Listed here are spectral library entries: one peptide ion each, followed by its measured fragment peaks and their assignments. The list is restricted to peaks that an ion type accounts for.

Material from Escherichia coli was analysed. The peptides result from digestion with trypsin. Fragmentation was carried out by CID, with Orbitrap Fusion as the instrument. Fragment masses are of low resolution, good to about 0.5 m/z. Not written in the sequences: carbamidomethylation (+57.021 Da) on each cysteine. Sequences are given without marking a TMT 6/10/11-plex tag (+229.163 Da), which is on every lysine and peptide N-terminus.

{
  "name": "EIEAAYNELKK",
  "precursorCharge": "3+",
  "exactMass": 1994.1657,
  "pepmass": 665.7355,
  "peaks": [[376.22,394,"y(1)"],[488.37,164,"y(4)²⁺"],[545.18,102,"y(5)²⁺"],[601.24,271,"b(3)"],[627.09,227,"y(6)²⁺"],[672.23,108,"b(4)"],[698.16,467,"y(8)²⁺"],[733.48,115,"y(2)"],[743.44,291,"b(5)"],[744.36,114,"b(5) M+1"],[762.30,217,"y(9)²⁺"],[810.84,447,"b(10)²⁺"],[819.42,999,"y(10)²⁺"],[906.48,78,"b(6)"],[1003.41,157,"b(7)-NH3"],[1020.57,97,"b(7)"],[1021.48,77,"b(7) M+1"],[1149.57,145,"b(8)"],[1150.54,102,"b(8) M+1"]]
}
Chance of being right: 99%

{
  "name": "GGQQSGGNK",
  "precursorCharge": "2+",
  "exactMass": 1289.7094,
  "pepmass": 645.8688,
  "peaks": [[287.23,114,"b(1)"],[344.26,131,"b(2)"],[376.12,348,"y(1)"],[444.17,107,"a(3)"],[472.05,455,"b(3)"],[490.13,118,"y(2)"],[547.24,165,"y(3)"],[572.32,110,"a(4)"],[600.22,469,"b(4)"],[604.21,412,"y(4)"],[636.57,999,"parent-H2O²⁺"],[687.29,317,"b(5)"],[691.35,816,"y(5)"],[744.28,108,"b(6)"],[819.35,212,"y(6)"],[915.42,673,"b(8)"],[916.38,320,"b(8) M+1"],[1004.47,399,"y(8)"]]
}
Chance of being right: 99%

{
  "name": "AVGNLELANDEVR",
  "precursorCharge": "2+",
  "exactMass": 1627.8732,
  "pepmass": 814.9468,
  "peaks": [[273.16,65,"a(1)"],[274.20,244,"y(2)"],[301.16,287,"b(1)"],[372.23,87,"a(2)"],[385.18,96,"y(3)-H2O"],[400.34,234,"b(2)"],[403.25,339,"y(3)"],[457.17,66,"b(3)"],[543.25,58,"a(4)"],[571.25,319,"b(4)"],[572.17,61,"b(4) M+1"],[632.27,46,"y(5)"],[684.34,485,"b(5)"],[686.25,88,"y(6)-NH3"],[703.27,171,"y(6)"],[785.41,217,"a(6)"],[799.31,81,"y(7)-NH3"],[805.81,234,"parent-H2O²⁺"],[898.57,42,"a(7)"],[926.50,427,"b(7)"],[945.40,386,"y(8)"],[997.57,370,"b(8)"],[1058.48,208,"y(9)"],[1111.59,166,"b(9)"],[1155.57,43,"y(10)-NH3"],[1172.49,145,"y(10)"],[1209.57,79,"b(10)-NH3"],[1226.67,999,"b(10)"],[1227.73,150,"b(10) M+1"],[1229.55,855,"y(11)"],[1230.44,157,"y(11) M+1"],[1327.57,40,"a(11)"],[1328.60,544,"y(12)"],[1329.61,139,"y(12) M+1"],[1355.70,679,"b(11)"],[1356.75,55,"b(11) M+1"],[1426.73,52,"a(12)"],[1454.71,286,"b(12)"]]
}
Chance of being right: 99%

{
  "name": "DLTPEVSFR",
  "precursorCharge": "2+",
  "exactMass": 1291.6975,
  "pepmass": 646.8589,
  "peaks": [[345.15,386,"b(1)"],[458.21,188,"b(2)"],[508.25,890,"y(4)"],[559.33,720,"b(3)"],[637.83,926,"parent-H2O²⁺"],[734.38,522,"y(6)"],[785.43,999,"b(5)"],[835.38,277,"y(7)"],[884.46,368,"b(6)"],[885.64,135,"b(6) M+1"],[948.50,500,"y(8)"],[953.47,145,"b(7)-H2O"],[971.48,228,"b(7)"],[1118.57,202,"b(8)"]]
}
Chance of being right: 99%

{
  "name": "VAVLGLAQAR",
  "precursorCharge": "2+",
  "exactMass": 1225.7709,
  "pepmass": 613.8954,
  "peaks": [[229.12,63,"y(2)-NH3"],[301.25,171,"a(1)"],[329.27,282,"b(1)"],[400.31,252,"b(2)"],[445.26,68,"y(4)"],[471.26,61,"a(3)"],[499.34,519,"b(3)"],[598.36,95,"y(6)-NH3"],[605.18,530,"parent-H2O²⁺"],[669.40,294,"b(5)"],[728.45,382,"y(7)"],[782.48,320,"b(6)"],[827.53,350,"y(8)"],[853.57,211,"b(7)"],[898.51,999,"y(9)"],[899.53,104,"y(9) M+1"],[981.59,181,"b(8)"],[1052.65,127,"b(9)"]]
}
Chance of being right: 99%

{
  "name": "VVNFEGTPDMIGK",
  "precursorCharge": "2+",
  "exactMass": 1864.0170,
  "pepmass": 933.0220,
  "peaks": [[433.21,208,"y(2)"],[542.37,200,"b(3)"],[677.30,572,"y(4)"],[818.43,334,"b(5)"],[889.45,999,"y(6)"],[924.19,479,"parent-H2O²⁺"],[948.47,134,"a(7)"],[958.40,170,"b(7)-H2O"],[976.52,469,"b(7)"],[1047.55,776,"y(8)"],[1048.48,125,"y(8) M+1"],[1176.46,446,"y(9)"],[1177.44,289,"y(9) M+1"],[1188.66,601,"b(9)"],[1319.63,240,"b(10)"],[1323.66,177,"y(10)"],[1432.60,275,"b(11)"],[1437.61,119,"y(11)"],[1489.67,210,"b(12)"],[1536.76,252,"y(12)"]]
}
Chance of being right: 99%